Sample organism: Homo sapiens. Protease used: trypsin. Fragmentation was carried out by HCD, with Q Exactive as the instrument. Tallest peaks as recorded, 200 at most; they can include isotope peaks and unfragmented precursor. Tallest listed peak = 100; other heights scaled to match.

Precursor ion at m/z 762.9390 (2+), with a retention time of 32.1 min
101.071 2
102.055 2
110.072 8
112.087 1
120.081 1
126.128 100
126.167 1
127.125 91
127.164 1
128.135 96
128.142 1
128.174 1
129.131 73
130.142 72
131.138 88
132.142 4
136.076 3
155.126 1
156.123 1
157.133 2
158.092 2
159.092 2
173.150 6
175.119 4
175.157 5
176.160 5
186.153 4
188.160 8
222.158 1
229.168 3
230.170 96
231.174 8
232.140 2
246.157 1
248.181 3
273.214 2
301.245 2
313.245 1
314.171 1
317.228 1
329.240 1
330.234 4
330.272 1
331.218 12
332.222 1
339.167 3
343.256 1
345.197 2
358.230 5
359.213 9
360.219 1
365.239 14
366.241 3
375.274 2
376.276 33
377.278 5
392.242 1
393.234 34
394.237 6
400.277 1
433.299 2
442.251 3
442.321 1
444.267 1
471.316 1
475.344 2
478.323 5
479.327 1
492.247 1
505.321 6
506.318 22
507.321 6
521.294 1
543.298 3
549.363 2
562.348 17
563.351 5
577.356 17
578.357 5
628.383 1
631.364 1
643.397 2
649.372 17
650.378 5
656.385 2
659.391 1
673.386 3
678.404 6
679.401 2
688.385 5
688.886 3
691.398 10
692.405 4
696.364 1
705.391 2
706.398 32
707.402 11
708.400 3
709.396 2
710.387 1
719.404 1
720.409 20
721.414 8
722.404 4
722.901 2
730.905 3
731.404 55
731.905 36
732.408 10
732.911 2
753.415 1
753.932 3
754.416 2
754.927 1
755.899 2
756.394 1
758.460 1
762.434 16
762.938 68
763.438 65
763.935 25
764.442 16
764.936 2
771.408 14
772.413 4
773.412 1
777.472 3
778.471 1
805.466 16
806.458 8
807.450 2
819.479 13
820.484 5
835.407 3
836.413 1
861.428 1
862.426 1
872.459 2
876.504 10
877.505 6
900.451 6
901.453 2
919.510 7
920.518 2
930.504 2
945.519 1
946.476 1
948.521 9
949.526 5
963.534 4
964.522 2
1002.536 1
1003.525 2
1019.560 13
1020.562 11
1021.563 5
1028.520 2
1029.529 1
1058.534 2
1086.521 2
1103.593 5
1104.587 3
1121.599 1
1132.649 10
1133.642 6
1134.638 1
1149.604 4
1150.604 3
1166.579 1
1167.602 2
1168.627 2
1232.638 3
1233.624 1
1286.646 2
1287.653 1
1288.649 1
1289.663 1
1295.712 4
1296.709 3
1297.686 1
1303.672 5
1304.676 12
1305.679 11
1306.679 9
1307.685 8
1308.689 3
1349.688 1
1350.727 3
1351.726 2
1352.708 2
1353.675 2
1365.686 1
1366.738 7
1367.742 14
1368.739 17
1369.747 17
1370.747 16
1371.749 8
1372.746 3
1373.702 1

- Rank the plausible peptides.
  1) (tmt)-YLAEVASGEK(tmt) (confident, 99%)

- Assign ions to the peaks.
  immonium E 102.055
reporter ion 126.128
reporter ion 127.125
reporter ion 128.135
reporter ion 128.142
reporter ion 129.131
reporter ion 130.142
reporter ion 131.138
reporter ion+i 132.142
immonium Y 136.076
tag ion 230.170
tag ion+i 231.174
internal-LAE 314.171
a1 365.239
a1+i 366.241
y1 376.276
y1+i 377.278
b1 393.234
b1+i 394.237
a2 478.323
a2+i 479.327
y2 505.321
b2 506.318
b2+i 507.321
a3 549.363
b3 577.356
b3+i 578.357
y4-18 631.364
y4 649.372
y4+i 650.378
a4 678.404
b4-18 688.385
b4 706.398
b4+i 707.402
b4+2i 708.400
y5 720.409
y5+i 721.414
precursor-18^2 753.932
precursor^2 762.938
precursor^2+i 763.438
precursor^2+2i 763.935
precursor^2+3i 764.442
a5 777.472
a5+i 778.471
b5 805.466
y6 819.479
y6+i 820.484
b6 876.504
b6+i 877.505
y7-18 930.504
b7-18 945.519
y7 948.521
y7+i 949.526
b7 963.534
y8 1019.560
y8+i 1020.562
y8+2i 1021.563
a9 1121.599
y9 1132.649
b9 1149.604
b9+i 1150.604

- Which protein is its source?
  14-3-3 protein eta (YWHAH, Q04917), residues 133 to 142.

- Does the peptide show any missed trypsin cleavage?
  No missed cleavages.

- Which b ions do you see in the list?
  b1, b2, b3, b4, b5, b6, b7 and b9.